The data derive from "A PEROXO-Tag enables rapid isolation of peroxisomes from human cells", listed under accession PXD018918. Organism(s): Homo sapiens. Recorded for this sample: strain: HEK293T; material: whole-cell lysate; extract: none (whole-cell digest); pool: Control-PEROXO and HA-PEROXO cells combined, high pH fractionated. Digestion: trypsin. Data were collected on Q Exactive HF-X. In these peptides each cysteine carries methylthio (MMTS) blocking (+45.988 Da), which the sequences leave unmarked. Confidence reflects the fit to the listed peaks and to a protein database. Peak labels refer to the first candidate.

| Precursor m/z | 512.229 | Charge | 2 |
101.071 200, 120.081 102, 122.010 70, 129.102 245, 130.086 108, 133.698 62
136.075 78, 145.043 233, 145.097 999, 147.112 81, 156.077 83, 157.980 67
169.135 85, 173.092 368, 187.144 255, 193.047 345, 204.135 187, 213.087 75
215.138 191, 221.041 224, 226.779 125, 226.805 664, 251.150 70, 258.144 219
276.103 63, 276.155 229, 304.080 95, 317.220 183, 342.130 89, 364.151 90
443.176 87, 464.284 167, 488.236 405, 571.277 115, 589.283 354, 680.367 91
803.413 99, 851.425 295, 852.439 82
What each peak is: 122.010 = a1, 129.102 = y1-H2O, 130.086 = y1-NH3, 147.112 = y1, 193.047 = a2, 221.041 = b2, 258.144 = y2-H2O, 276.155 = y2, 304.080 = b3-H2O, 342.130 = int. PDE, 443.176 = int. TPDE, 488.236 = y4, 571.277 = y5-H2O, 589.283 = y5, 803.413 = y7
Rank 1: CATITPDEK, probability 0.99
Modifications: only the fixed ones | Elemental formula: C41H70N10O16S2 | Theoretical neutral mass: 1022.4413 Da | Share of listed intensity explained: 37% | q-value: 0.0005 | Protein: Isocitrate dehydrogenase [NADP] cytoplasmic (IDH1, O75874) | Neutral mass: 1022.443 Da